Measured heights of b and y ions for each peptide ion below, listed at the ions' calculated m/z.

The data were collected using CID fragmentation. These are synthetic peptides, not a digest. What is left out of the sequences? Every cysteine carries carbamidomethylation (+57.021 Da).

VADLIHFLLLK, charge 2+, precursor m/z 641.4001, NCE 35
260.197 6 y2
286.140 25 b3
373.281 9 y3
385.750 9 y6^2
399.224 17 b4
442.292 6 y7^2
486.365 11 y4
498.834 17 y8^2
511.805 4 b9^2
512.308 12 b5
556.347 66 y9^2
568.347 1 b10^2
591.866 43 y10^2
633.433 28 y5
649.367 6 b6
770.492 100 y6
796.435 11 b7
883.576 48 y7
909.519 16 b8
996.660 9 y8
1022.603 24 b9
1111.687 17 y9
1135.687 18 b10
1182.724 2 y10

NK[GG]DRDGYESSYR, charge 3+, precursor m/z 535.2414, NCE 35
175.119 3 y1
256.627 2 y4^2
314.662 2 b4^2
321.148 1 y5^2
338.182 5 y2
357.188 14 b2
372.175 10 b5^2
400.686 3 b6^2
402.680 4 y6^2
425.214 17 y3
431.190 4 y7^2
472.215 5 b3
482.218 22 b7^2
488.704 6 y8^2
512.246 59 y4
546.739 14 b8^2
566.755 11 y9^2
590.255 7 b9^2
624.268 100 y10^2
628.316 2 b4
633.771 2 b10^2
641.289 31 y5
743.343 4 b5
745.337 19 y11^2
800.365 2 b6
804.352 3 y6
861.374 4 y7
963.428 3 b7

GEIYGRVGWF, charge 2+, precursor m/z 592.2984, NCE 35
187.071 7 b2
300.155 23 b3
352.166 11 y2
409.187 9 y3
416.719 5 b8^2
442.724 7 y7^2
463.219 13 b4
499.266 71 y8^2
508.255 19 y4
509.759 100 b9^2
520.240 3 b5
563.788 12 y9^2
664.357 5 y5
676.341 23 b6
721.378 49 y6
775.410 21 b7
832.431 19 b8
884.441 60 y7
997.525 9 y8
1018.510 26 b9

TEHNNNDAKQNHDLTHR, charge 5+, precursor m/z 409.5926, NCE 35
156.593 2 y2^2
175.119 12 y1
207.116 5 y3^2
231.098 15 b2
241.603 2 b4^2
260.137 5 y6^3
263.658 20 y4^2
298.625 10 b5^2
312.178 20 y2
321.172 22 y5^2
340.837 10 y8^3
342.153 2 b9^3
355.646 18 b6^2
368.156 15 b3
383.535 30 y9^3
384.839 5 b10^3
389.701 12 y6^2
413.226 12 y3
422.853 5 b11^3
445.557 100 y11^3
446.723 15 y7^2
448.678 2 b8^2
468.540 18 b12^3
482.199 73 b4
483.571 43 y12^3
506.882 35 b13^3
510.752 22 y8^2
512.726 5 b9^2
521.585 8 y13^3
526.310 20 y4
544.577 5 b14^3
559.600 8 y14^3
574.800 10 y9^2
578.259 8 b15^3
596.242 8 b5
610.318 8 y10^2
641.337 12 y5
825.312 2 b7

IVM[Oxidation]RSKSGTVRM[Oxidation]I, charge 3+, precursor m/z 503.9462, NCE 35
213.160 25 b2
366.215 50 b6^2
409.731 38 b7^2
454.255 12 y8^2
497.771 50 y9^2
534.307 12 y4
635.354 25 y5
649.339 100 y11^2
689.868 12 b12^2
692.376 38 y6
698.874 75 y12^2
731.423 25 b6
779.408 63 y7